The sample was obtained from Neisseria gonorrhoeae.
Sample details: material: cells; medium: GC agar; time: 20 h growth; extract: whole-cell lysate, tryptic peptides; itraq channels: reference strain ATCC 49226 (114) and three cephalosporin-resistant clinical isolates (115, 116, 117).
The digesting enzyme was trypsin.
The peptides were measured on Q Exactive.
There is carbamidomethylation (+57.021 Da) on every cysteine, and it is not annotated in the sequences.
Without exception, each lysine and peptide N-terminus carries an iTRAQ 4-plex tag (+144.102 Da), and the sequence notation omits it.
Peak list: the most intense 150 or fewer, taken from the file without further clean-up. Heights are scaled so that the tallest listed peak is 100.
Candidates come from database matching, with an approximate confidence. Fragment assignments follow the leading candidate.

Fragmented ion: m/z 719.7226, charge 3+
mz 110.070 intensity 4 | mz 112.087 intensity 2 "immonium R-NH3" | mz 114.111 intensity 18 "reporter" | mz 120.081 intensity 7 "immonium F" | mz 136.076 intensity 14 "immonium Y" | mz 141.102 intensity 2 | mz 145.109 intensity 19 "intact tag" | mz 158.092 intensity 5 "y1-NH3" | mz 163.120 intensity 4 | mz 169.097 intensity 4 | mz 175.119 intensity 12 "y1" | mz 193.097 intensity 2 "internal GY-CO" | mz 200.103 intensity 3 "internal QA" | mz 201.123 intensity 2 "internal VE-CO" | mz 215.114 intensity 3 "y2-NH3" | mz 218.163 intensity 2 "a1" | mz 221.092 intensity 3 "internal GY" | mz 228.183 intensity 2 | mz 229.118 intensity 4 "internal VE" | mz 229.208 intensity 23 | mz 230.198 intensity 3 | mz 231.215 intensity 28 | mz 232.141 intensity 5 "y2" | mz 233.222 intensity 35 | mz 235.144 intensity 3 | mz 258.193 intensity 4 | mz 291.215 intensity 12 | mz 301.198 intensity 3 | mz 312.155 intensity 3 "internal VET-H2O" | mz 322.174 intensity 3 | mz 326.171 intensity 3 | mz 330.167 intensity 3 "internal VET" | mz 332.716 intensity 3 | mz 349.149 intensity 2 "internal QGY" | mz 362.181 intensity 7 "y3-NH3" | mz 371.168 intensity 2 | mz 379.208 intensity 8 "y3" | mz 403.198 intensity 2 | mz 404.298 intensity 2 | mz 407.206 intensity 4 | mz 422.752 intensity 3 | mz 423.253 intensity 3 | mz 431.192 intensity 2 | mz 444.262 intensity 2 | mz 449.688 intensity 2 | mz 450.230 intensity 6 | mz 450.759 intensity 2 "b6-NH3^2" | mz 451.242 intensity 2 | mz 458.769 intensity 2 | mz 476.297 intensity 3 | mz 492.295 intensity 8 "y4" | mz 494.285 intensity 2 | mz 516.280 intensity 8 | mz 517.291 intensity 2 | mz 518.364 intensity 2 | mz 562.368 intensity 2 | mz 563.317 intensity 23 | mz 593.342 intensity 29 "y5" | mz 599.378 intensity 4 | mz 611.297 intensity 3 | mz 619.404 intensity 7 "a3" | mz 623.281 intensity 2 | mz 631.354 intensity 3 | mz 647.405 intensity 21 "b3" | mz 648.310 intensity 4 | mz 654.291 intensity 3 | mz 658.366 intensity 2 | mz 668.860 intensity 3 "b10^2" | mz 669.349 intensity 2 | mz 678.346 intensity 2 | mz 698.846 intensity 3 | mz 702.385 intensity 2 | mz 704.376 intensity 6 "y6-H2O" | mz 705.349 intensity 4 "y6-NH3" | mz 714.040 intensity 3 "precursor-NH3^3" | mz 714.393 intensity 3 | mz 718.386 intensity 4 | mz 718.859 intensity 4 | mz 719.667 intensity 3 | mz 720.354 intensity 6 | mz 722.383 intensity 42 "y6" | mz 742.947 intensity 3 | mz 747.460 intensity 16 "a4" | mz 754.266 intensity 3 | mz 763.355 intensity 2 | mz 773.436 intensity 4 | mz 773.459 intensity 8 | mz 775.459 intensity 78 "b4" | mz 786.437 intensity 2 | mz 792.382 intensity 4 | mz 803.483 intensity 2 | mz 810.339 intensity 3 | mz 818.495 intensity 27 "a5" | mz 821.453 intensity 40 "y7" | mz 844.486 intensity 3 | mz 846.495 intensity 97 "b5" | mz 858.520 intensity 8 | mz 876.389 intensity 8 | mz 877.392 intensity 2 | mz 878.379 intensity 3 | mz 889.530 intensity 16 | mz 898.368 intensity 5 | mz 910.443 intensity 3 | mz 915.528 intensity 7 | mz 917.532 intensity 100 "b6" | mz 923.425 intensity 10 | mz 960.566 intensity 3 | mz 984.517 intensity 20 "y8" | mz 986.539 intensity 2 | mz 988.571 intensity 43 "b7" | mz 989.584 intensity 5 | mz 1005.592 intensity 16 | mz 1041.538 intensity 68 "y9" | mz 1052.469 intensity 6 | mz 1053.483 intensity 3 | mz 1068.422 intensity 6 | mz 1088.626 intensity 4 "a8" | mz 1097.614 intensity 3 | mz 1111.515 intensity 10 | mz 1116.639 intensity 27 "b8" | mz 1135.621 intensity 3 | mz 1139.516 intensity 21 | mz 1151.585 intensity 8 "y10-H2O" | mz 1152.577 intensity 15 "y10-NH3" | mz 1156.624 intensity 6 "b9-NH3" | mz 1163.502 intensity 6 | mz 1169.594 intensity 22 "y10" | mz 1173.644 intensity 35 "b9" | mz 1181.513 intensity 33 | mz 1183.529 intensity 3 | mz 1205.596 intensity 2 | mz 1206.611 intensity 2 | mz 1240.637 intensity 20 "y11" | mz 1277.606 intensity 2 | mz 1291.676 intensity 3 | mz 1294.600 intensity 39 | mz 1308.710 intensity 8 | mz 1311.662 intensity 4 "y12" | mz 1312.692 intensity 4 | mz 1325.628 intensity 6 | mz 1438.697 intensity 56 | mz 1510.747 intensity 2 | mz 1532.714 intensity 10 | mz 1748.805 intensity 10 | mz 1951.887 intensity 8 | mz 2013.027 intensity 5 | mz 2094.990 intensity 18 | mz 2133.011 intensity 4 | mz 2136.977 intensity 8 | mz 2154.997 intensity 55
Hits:
* TKEQAAAQGYVETLFGR, 99%
Calculated mass: 2156.1470 Da; Matched intensity: 55%; Backbone bonds with an ion: 14 of 16; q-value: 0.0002; Residues whose order the peaks leave open: T1-E3